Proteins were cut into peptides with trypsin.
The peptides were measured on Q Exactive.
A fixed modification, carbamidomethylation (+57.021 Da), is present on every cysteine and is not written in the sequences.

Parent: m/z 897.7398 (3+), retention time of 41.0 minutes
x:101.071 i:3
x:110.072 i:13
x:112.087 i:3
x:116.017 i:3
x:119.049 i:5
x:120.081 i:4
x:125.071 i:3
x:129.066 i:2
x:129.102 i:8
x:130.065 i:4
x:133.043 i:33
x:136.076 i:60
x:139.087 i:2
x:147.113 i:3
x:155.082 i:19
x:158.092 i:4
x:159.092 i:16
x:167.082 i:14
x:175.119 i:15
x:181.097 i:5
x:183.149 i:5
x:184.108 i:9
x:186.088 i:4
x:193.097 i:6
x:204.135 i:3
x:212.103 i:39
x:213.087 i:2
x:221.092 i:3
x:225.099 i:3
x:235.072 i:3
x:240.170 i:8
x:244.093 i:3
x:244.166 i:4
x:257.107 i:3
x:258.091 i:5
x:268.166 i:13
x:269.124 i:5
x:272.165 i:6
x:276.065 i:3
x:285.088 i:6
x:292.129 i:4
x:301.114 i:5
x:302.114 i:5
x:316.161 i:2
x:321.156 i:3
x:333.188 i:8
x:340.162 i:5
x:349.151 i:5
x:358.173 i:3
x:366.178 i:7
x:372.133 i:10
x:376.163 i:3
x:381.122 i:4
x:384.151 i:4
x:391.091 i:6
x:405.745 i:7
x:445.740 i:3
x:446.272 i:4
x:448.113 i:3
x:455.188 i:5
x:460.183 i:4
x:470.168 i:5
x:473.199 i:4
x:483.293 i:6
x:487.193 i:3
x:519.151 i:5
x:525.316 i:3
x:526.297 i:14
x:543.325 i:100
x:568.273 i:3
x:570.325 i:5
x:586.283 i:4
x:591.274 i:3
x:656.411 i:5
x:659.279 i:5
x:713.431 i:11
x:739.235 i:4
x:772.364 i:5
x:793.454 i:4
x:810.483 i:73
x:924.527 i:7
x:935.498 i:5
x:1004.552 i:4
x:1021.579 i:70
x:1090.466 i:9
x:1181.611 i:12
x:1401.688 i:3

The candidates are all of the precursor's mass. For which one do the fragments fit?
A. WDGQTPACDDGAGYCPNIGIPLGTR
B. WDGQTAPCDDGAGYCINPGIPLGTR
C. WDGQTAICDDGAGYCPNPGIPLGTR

C (WDGQTAICDDGAGYCPNPGIPLGTR). For the b and y ions, the match counts are 9 for A, 13 for B and 17 for C.

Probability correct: 0.99
Assigned peaks: 175.119: y1; 333.188: y3; 446.272: y4; 543.325: y5; 272.165: y5 2+; 656.411: y6; 713.431: y7; 810.483: y8; 405.745: y8 2+; 924.527: y9; 1021.579: y10; 1181.611: y11; 1401.688: y13; 302.114: b2; 487.193: b4; 659.279: b6; 772.364: b7; 158.092: y1-NH3; 316.161: y3-NH3; 525.316: y5-H2O; 526.297: y5-NH3; 793.454: y8-NH3; 1004.552: y10-NH3; 470.168: b4-NH3; 129.066: int(GA); 155.082: int(PG); 184.108: int(PN-CO); 186.088: int(GQ); 193.097: int(GY-CO); 212.103: int(PN); 221.092: int(GY); 244.093: int(DGA); 258.091: int(CP); 268.166: int(PGI); 269.124: int(NPG); 276.065: int(CD); 292.129: int(AGY); 301.114: int(DGQ); 349.151: int(GAGY); 358.173: int(GQTA); 366.178: int(PNPG); 372.133: int(CPN); 381.122: int(GYC); 391.091: int(CDD); 448.113: int(CDDG); 460.183: int(AICD); 101.071: Q immonium; 112.087: R-NH3 immonium; 133.043: C(cam) immonium; 136.076: Y immonium; 159.092: W immonium